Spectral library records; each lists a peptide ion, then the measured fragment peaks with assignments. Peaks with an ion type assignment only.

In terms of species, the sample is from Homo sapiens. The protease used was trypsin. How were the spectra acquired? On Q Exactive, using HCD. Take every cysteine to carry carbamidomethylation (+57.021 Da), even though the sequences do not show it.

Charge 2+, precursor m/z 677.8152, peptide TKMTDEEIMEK
104.05 4 M immonium
129.10 100 y1-H2O
130.09 6 y1-NH3
147.11 12 y1
212.14 8 b2-H2O
230.15 25 b2
258.14 7 y2-H2O
276.15 7 y2
343.18 5 b3-H2O
361.19 13 b3
374.12 3 int DEE
407.20 17 y3
475.17 5 int TDEE
520.28 9 y4
627.29 9 y10++
649.32 6 y5
668.81 4 precursor-H2O++
778.36 9 y6
835.35 3 b7
893.39 11 y7
948.43 5 b8
994.44 33 y8
1107.47 6 y9-H2O
1125.48 65 y9
Reliability: 0.99

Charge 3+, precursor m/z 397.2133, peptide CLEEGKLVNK
102.06 16 E immonium
129.10 100 y1-H2O
130.09 23 y1-NH3
133.04 25 a1
147.11 31 y1
186.12 16 int GK
244.13 8 y2-NH3
246.13 67 a2
261.16 29 y2
274.12 10 b2
329.72 12 y6++
360.22 16 y3
385.23 9 y7-H2O++
403.16 8 b3
449.75 44 y8-H2O++
458.76 13 y8++
473.31 22 y4
515.30 8 y9++
658.43 14 y6
787.47 8 y7
Reliability: 0.99

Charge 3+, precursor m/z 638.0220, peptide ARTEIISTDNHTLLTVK
110.07 49 H immonium
129.10 62 y1-H2O
130.09 72 y1-NH3
147.11 100 y1
246.18 30 y2
347.23 24 y3
406.25 18 y7++
458.24 28 b4
463.28 20 y8++
571.32 78 b5
573.40 19 y5
619.81 35 b11++
632.02 39 precursor-H2O+++
632.35 71 precursor-NH3+++
661.33 39 b12-H2O++
670.33 77 b12++
674.44 49 y6
684.40 42 b6
717.87 46 b13-H2O++
726.87 55 b13++
753.42 12 b7-H2O
771.43 18 b7
774.41 12 b14-H2O++
783.42 39 b14++
811.50 17 y7
824.93 85 b15-H2O++
833.94 12 b15++
987.51 78 b9
1101.55 67 b10
1228.65 16 y11
Reliability: 0.99

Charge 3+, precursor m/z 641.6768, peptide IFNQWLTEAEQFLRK
101.07 10 Q immonium
120.08 98 F immonium
159.09 20 W immonium
233.16 91 a2
243.11 51 int NQ
261.16 30 b2
262.12 15 int FN
272.18 15 int WL-CO
300.17 8 int WL
303.21 13 y2
390.18 16 int FNQ
416.30 11 y3
429.19 29 int NQW
542.27 7 int NQWL
561.30 23 y9++
563.37 18 y4
576.25 7 int FNQW
617.84 25 y10++
689.34 7 b5
691.42 26 y5
702.37 7 y11-NH3++
710.88 23 y11++
765.91 13 y12-H2O++
766.40 21 y12-NH3++
820.47 28 y6
823.42 10 y13-NH3++
831.93 19 y13++
891.50 47 y7
905.47 12 y14++
1020.54 39 y8
1104.58 7 y9-NH3
1121.59 100 y9
1234.68 54 y10
1420.76 31 y11
Reliability: 0.99

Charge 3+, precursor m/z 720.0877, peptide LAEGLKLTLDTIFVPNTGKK
120.08 22 F immonium
129.10 8 y1-H2O
157.13 10 a2
185.13 13 b2
261.16 3 int IF
313.15 5 int PNT
322.69 7 y6++
332.23 3 y3
433.28 6 y4
484.28 4 b5
498.27 12 int PNTGK
527.81 3 b10++
547.32 4 y5
569.33 7 b11-H2O++
578.33 10 b11++
612.37 5 b6
626.36 5 y6-H2O
644.37 100 y6
725.45 5 b7
743.44 27 y7
826.50 7 b8
890.51 59 y8
921.57 3 b9-H2O
939.58 5 b9
1003.59 7 y9
1054.61 13 b10
1104.64 3 y10
1137.65 21 b11-H2O
1155.66 23 b11
1250.73 4 b12-H2O
1268.74 8 b12
Reliability: 0.99